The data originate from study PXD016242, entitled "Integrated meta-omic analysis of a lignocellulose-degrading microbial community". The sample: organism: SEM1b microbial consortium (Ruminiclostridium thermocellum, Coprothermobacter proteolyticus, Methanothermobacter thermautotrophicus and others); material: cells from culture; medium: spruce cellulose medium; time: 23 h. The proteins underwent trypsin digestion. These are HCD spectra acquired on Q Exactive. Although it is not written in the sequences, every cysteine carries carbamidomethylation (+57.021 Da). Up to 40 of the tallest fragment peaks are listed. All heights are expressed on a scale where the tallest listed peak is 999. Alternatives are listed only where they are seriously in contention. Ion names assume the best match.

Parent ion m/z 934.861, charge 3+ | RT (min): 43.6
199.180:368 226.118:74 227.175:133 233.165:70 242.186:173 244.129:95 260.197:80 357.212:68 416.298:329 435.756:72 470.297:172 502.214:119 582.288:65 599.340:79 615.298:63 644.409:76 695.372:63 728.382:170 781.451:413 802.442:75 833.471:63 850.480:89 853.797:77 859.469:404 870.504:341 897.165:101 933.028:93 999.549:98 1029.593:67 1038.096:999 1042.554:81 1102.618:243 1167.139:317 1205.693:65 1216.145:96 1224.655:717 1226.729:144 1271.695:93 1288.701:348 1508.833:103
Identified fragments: a2 at 199.180, b2 at 227.175, LK internal at 242.186, KD internal at 244.129, LKD internal at 357.212, y3 at 416.298, y7^2 at 435.756, b4 at 470.297, KDEE internal at 502.214, b5 at 599.340, y5 at 644.409, b6 at 728.382, y22^3 at 859.469, y7 at 870.504, y23^3 at 897.165, y16^2 at 933.028, y8 at 999.549, y18-NH3^2 at 1029.593, y18^2 at 1038.096, y19^2 at 1102.618, y20^2 at 1167.139, y21-NH3^2 at 1216.145, y21^2 at 1224.655, y22^2 at 1288.701, y13 at 1508.833
Interpretation: ILKDEEPITVRPADLIEPELDKIR
Confidence: 90%
Chemical formula: C125H212N32O40 | Theoretical neutral mass: 2801.5539 Da | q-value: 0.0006 | From protein: Conserved carboxylase region (Cthe_0701, A3DDA7) | Species: Acetivibrio thermocellus | Precursor neutral mass: 2801.561 Da | Residues the ladder does not order: P7-I8, T9-R11, P12-I16, P18-E19, L20-D21, K22-R24